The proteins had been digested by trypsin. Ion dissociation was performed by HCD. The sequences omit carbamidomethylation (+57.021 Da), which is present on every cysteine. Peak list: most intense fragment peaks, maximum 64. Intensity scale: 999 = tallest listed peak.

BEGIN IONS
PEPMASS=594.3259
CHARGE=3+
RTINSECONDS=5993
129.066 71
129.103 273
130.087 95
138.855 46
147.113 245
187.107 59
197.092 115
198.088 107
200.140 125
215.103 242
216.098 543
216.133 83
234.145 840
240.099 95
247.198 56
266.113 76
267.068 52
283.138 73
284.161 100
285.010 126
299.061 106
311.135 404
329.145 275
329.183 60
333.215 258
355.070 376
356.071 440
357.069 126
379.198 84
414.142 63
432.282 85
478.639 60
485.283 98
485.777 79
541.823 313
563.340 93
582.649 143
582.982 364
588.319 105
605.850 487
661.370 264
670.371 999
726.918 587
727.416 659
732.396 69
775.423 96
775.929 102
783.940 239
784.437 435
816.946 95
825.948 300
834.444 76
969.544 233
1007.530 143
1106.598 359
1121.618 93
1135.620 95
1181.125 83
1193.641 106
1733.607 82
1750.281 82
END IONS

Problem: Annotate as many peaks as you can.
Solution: 147.113 = y(1), 234.145 = y(2), 333.215 = y(3), 432.282 = y(4), 969.544 = y(8), 485.283 = y(8)²⁺, 541.823 = y(9)²⁺, 605.850 = y(10)²⁺, 670.371 = y(11)²⁺, 726.918 = y(12)²⁺, 783.940 = y(13)²⁺, 834.444 = y(14)²⁺, 215.103 = b(2), 329.145 = b(3), 129.103 = y(1)-H2O, 130.087 = y(1)-NH3, 216.133 = y(2)-H2O, 661.370 = y(11)-H2O²⁺, 775.423 = y(13)-NH3²⁺, 825.948 = y(14)-NH3²⁺, 197.092 = b(2)-H2O, 311.135 = b(3)-H2O, 187.107 = a(2), 588.319 = p-H2O³⁺, 198.088 = int TN-H2O, 216.098 = int TN, 329.183 = int TNI, 727.416 = y(12)²⁺ 13C, 775.929 = y(13)-NH3²⁺ 13C, 784.437 = y(13)²⁺ 13C

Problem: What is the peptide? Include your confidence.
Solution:
  [Acetyl]-ATNIEQIFRSFVVSK 0.99